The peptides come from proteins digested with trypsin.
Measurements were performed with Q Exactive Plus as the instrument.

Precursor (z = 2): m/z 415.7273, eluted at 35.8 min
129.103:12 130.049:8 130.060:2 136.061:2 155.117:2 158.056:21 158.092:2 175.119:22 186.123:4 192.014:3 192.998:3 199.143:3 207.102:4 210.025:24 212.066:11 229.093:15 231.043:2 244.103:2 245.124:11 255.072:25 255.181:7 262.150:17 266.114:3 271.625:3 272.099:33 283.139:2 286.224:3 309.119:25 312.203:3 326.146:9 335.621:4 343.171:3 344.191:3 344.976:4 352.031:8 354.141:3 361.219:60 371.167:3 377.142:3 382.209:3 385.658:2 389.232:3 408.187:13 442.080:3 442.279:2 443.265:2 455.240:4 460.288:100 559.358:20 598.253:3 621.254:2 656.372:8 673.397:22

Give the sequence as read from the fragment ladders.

The neutral mass calculated from the precursor m/z 415.7273 and charge 2+ is 829.440 Da.

y ions: C-terminus first, starting mass water plus a proton (19.018):
y1 175.119: +156.101 = R
y2 262.150: +87.031 = S
y3 361.219: +99.069 = V
y4 460.288: +99.069 = V
y5 559.358: +99.070 = V
y6 673.397: +114.039 = N
Between the last y ion and the whole peptide (MH+): 157.05 = N with the terminal +43.01

b fragments, read from the N-terminus, starting with one proton (1.007):
b1 158.056: +157.049 = N with the terminal +43.01
b2 272.099: +114.043 = N
b3 371.167: +99.068 = V

The matched peptide is [Carbamyl]-NNVVVSR, calculated mass 829.441 Da.

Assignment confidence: fairly high
Matched peaks: 130.060 = a1; 158.056 = b1; 158.092 = y1-NH3; 175.119 = y1; 199.143 = int(VV); 244.103 = a2; 245.124 = y2-NH3; 255.072 = b2-NH3; 262.150 = y2; 272.099 = b2; 343.171 = a3; 344.191 = y3-NH3; 354.141 = b3-NH3; 361.219 = y3; 371.167 = b3; 442.279 = y4-H2O; 443.265 = y4-NH3; 460.288 = y4; 559.358 = y5; 656.372 = y6-NH3; 673.397 = y6